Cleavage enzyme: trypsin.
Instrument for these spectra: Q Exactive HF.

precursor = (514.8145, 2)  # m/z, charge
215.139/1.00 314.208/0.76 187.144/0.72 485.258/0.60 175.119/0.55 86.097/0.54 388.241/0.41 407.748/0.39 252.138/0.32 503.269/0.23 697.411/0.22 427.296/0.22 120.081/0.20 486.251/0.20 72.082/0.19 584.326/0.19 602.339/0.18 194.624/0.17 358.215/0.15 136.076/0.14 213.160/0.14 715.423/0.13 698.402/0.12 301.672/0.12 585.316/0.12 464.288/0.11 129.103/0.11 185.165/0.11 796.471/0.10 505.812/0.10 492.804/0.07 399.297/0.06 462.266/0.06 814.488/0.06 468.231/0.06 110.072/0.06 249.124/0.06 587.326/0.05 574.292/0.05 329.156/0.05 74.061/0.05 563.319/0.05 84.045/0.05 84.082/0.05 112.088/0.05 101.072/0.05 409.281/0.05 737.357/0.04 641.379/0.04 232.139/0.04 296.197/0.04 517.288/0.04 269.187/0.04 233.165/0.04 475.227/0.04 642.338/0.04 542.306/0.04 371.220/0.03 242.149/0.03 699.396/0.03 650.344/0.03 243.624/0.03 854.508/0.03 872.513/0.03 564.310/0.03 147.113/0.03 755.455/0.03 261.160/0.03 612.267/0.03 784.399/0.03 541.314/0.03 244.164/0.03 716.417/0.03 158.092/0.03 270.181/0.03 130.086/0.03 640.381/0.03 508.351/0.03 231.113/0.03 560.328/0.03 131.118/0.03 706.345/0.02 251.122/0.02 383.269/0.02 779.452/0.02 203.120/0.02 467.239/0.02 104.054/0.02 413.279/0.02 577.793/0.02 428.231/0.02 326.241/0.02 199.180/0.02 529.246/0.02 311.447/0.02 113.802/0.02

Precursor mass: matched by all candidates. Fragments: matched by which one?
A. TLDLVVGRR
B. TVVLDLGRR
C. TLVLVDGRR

Choice C (TLVLVDGRR). Looking at matched b and y ions, we get 9 for A, 7 for B and 16 for C.

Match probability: 0.99
Peak identities:
imm(V): 72.082
a1: 74.061
imm(L/I): 86.097
imm(R-NH3): 112.088
y1-NH3: 158.092
y1: 175.119
internal LV-CO: 185.165
a2: 187.144
internal LV: 213.160
b2: 215.139
y4-NH3²⁺: 243.624
y4²⁺: 252.138
b3-H2O: 296.197
y5²⁺: 301.672
b3: 314.208
internal LVL: 326.241
internal DGR: 329.156
y6²⁺: 358.215
y3: 388.241
a4: 399.297
y7²⁺: 407.748
b4-H2O: 409.281
b4: 427.296
y8²⁺: 464.288
y4-H2O: 485.258
y4: 503.269
precursor-H2O²⁺: 505.812
b5-H2O: 508.351
y5-H2O: 584.326
y5-NH3: 585.316
y5: 602.339
y6-H2O: 697.411
b7: 698.402
y6: 715.423
y7: 814.488
b8: 854.508